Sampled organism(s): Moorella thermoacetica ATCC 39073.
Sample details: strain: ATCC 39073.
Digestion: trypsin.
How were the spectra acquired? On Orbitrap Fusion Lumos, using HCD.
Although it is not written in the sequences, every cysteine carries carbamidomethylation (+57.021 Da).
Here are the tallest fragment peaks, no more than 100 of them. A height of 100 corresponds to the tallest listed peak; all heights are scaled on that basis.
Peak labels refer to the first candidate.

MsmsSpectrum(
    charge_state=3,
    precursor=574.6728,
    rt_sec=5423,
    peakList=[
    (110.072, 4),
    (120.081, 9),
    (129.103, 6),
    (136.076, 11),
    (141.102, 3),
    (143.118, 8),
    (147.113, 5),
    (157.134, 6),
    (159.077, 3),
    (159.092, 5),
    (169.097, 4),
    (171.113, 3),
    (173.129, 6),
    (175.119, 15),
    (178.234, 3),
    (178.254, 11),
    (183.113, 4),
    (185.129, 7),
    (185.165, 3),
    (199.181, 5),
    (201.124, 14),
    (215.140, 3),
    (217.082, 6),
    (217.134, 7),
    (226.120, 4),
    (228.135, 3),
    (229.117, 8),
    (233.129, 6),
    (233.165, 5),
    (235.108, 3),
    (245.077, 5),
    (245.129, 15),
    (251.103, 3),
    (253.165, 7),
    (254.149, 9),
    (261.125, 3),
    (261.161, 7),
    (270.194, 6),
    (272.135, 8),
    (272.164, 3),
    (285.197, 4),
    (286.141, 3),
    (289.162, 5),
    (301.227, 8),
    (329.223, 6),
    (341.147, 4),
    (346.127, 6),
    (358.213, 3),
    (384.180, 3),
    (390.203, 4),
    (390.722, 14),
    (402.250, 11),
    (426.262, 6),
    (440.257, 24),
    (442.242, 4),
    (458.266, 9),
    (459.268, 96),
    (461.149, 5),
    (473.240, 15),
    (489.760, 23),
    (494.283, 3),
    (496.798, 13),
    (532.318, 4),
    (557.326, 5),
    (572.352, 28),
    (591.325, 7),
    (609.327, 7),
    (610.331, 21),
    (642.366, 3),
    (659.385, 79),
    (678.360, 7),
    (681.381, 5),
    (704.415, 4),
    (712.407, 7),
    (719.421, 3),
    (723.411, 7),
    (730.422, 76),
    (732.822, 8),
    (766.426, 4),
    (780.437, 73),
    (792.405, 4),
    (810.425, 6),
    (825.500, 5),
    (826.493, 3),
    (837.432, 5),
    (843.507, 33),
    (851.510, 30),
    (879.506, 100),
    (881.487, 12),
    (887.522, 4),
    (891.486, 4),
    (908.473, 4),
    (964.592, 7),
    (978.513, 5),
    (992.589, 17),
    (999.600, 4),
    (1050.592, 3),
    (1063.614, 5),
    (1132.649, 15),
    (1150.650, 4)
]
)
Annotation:
175.12  y(1)
289.16  y(2)
402.25  y(3)
459.27  y(4)
572.35  y(5)
659.39  y(6)
730.42  y(7)
843.51  y(8)
999.60  y(10)
270.19  b(2)
610.33  b(5)
723.41  b(6)
780.44  b(7)
390.72  b(7)^2
879.51  b(8)
440.26  b(8)^2
992.59  b(9)
496.80  b(9)^2
532.32  b(10)^2
1150.65  b(11)
272.14  y(2)-NH3
442.24  y(4)-NH3
712.41  y(7)-H2O
825.50  y(8)-H2O
253.17  b(2)-NH3
1132.65  b(11)-H2O
851.51  a(8)
964.59  a(9)
143.12  internal LG-CO
157.13  internal LA-CO
159.08  internal AS
171.11  internal LG
173.13  internal SL-CO
183.11  internal SL-H2O
185.13  internal LA
201.12  internal SL
226.12  internal PQ
228.14  internal IN
229.12  internal DL
286.14  internal DLG
341.15  internal PQD
Leading candidate: LRPQDLGVLASLGINR - 99%
Modified residues: none | Molecular formula: C75H132N24O22 | Calculated mass: 1720.9948 Da | Precursor mass error: +1.0 ppm | Matched intensity: 69% | Backbone bonds with an ion: 12 of 15 | Observed mass: 1720.997 Da